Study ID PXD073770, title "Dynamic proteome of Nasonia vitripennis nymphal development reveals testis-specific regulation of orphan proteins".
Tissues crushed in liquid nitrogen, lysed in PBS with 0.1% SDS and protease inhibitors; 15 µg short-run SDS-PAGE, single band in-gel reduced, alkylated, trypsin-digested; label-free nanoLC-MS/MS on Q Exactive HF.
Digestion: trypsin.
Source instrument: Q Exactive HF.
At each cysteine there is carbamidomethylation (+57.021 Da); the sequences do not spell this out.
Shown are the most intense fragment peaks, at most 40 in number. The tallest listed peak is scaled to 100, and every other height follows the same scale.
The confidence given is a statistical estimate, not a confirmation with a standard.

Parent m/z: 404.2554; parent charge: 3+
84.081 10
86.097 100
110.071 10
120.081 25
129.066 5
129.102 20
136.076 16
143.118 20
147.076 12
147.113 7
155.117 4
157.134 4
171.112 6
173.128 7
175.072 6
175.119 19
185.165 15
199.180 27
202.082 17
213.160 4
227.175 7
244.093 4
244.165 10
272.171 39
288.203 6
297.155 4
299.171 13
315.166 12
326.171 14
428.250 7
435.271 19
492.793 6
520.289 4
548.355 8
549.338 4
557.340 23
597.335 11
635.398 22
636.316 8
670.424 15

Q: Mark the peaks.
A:
147.113  y1
244.165  y2
557.340  y5
670.424  y6
492.793  y9++
549.338  y10++
227.175  b2
428.250  b4
129.102  y1-H2O
199.180  a2
297.155  internal LSN-H2O
299.171  internal LAN
315.166  internal LSN
84.081  imm(K-NH3)
86.097  imm(L/I)

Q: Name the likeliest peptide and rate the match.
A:
  LLSNLLANKPK - near certain

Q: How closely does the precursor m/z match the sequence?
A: Theoretical m/z 404.2554; mass error -0.1 ppm.

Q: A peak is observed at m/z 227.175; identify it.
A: The ion b2 gives the peak at m/z 227.175; it corresponds to the first 2 residues (LL), charge 1+.